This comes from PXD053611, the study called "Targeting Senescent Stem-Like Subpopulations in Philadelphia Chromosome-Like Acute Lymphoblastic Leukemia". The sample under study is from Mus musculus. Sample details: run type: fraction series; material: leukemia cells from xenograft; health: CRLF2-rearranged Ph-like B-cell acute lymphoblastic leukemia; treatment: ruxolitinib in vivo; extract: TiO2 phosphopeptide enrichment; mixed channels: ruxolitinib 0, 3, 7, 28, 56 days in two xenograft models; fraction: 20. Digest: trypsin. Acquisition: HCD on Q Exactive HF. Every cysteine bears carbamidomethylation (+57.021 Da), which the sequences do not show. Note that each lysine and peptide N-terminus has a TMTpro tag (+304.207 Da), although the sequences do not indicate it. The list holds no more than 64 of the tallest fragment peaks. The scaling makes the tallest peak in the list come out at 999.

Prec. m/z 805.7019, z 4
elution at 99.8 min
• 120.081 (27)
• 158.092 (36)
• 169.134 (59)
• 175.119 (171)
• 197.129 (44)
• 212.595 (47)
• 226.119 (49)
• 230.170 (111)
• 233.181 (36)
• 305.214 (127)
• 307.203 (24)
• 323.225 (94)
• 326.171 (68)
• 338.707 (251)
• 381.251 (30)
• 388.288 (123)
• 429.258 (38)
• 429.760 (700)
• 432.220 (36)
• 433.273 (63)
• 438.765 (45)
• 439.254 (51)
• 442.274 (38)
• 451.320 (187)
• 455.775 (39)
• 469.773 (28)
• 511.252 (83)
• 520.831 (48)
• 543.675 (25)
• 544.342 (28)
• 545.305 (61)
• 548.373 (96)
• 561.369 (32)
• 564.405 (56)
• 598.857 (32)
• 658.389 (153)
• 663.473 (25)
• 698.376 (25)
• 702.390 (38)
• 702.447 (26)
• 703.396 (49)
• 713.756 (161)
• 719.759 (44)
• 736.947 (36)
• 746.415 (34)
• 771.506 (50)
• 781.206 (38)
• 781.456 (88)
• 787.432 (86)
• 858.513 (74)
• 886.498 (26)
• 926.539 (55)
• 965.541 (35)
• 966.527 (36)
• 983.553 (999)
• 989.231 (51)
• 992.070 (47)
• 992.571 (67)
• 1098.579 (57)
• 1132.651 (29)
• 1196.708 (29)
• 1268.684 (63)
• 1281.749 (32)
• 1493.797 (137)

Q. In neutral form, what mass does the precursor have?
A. First m/z − 1.00728, then × 4: 3218.778 Da.

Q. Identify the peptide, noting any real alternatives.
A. QSRIS[Phospho]PIQKPQGLDPVEILQER
Confidence: 0.98

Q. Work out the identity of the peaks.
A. 158.092 [y1-NH3]; 169.134 [int(PV-CO)]; 175.119 [y1]; 197.129 [int(PV)]; 226.119 [int(PQ)]; 305.214 [intact tag]; 326.171 [int(LDP)]; 338.707 [b3²⁺]; 429.760 [b5-H3PO4²⁺]; 432.220 [y3]; 433.273 [b1]; 439.254 [int(PVEI)]; 511.252 [int(PQGLD)]; 545.305 [y4]; 561.369 [int(QK)]; 598.857 [b8-H3PO4²⁺]; 658.389 [y5]; 746.415 [b14³⁺]; 771.506 [int(PIQK)]; 781.206 [precursor-H3PO4⁴⁺]; 781.456 [precursor-H3PO4⁴⁺+i]; 787.432 [y6]; 858.513 [b5-H3PO4]; 886.498 [y7]; 965.541 [y8-H2O]; 966.527 [y8-NH3]; 983.553 [y8]; 1098.579 [y9]; 1132.651 [y17²⁺]; 1196.708 [b8-H3PO4]; 1268.684 [y11]; 1493.797 [y13]